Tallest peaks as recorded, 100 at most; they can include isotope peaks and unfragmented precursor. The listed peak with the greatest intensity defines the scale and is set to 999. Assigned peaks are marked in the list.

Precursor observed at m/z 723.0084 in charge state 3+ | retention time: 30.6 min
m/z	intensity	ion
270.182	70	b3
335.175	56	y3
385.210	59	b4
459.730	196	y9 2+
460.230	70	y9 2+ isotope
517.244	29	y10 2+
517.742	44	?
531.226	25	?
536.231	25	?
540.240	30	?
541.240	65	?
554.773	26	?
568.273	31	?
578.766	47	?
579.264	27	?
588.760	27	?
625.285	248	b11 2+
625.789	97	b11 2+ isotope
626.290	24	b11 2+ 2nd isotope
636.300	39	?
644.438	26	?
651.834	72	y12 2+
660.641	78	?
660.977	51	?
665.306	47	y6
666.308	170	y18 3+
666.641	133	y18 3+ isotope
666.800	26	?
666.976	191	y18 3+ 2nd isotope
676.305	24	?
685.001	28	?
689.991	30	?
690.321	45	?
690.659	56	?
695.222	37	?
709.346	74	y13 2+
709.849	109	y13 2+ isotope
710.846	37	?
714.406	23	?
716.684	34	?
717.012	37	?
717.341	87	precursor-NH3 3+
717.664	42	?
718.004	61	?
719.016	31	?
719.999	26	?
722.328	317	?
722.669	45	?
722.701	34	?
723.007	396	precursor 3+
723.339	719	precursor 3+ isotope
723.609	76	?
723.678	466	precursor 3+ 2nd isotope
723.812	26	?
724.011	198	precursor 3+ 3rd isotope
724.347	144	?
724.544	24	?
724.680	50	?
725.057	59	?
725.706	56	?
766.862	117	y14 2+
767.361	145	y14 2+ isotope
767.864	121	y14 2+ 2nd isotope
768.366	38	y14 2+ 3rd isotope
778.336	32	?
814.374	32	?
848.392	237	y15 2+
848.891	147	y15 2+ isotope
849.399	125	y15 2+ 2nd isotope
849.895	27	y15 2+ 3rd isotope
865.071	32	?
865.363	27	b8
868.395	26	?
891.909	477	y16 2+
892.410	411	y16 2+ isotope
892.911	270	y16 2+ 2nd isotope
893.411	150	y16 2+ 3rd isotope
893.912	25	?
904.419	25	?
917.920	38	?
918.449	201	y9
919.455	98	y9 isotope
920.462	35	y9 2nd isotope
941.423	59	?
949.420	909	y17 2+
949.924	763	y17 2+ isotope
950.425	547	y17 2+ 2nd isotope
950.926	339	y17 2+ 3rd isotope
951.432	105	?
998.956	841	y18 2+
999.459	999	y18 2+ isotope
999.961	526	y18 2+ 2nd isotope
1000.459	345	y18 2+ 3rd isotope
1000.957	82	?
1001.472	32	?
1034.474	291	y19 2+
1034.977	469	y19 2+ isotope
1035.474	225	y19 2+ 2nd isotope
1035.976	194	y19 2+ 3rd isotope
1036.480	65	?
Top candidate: VAVDSYDDRIDPVGAC[+57.0215]VGMK (prob. 0.99)
Chemical formula: C91H147N25O32S2
Monoisotopic mass: 2166.0085 Da
Mass error: -2.4 ppm
Matched intensity: 84%
Backbone bonds with an ion: 12 of 19
Measured neutral mass: 2166.003 Da
Residues the ladder does not order: R9-I10, P12-G14, A15-V17, G18-K20

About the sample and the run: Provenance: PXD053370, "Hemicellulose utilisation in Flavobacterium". Organism: Flavobacterium sp. F52. Sample conditions: material: whole cells; medium: minimal A medium with glucose. Protease: trypsin. Spectra were acquired on Orbitrap Fusion.